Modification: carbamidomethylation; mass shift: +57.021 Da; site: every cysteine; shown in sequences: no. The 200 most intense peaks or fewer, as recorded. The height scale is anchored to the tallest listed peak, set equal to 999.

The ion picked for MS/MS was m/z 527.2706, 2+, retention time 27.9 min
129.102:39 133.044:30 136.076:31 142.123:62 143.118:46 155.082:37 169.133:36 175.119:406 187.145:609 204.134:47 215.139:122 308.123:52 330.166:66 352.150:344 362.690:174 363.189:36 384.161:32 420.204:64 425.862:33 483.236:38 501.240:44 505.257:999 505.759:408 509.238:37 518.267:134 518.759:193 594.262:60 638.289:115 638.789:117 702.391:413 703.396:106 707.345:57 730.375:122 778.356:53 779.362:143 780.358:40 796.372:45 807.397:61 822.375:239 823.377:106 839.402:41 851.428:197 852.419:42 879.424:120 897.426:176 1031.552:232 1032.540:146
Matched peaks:
175.119 → y1 +R
518.267 → y4 +NQT
702.391 → y6 +IA
839.402 → y7 +D(na)
420.204 → y7(2+)
215.139 → b2 +TL
352.150 → b3 +D(na)
879.424 → b8
501.240 → y4-17
822.375 → y7-17
187.145 → a2
851.428 → a8
518.759 → precursor-17(2+)
703.396 → y6 iso1
823.377 → y7-17 iso1
Proposed peptide: TLDIANQTR + a sodium ion in place of a proton (+21.982 Da) (site open)
Est. probability: 0.90
Protein: 6-phosphogluconate dehydrogenase, decarboxylating (gnd, Q579X5)
Position in protein: 311-319
Species: Brucella abortus
Measured neutral mass: 1052.527 Da

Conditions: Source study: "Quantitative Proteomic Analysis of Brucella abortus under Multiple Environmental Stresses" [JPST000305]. Organism of origin: Brucella abortus. Cells were washed, sonicated in lysis buffer, then proteins were reduced, alkylated and trypsin-digested in solution. Nano-LC C18, 195 min gradient, Q Exactive HF, data-dependent top-15 HCD, label-free quantification with Proteome Discoverer/SEQUEST. Experimental condition: strain: 104-M; material: cells. For digestion, trypsin was used.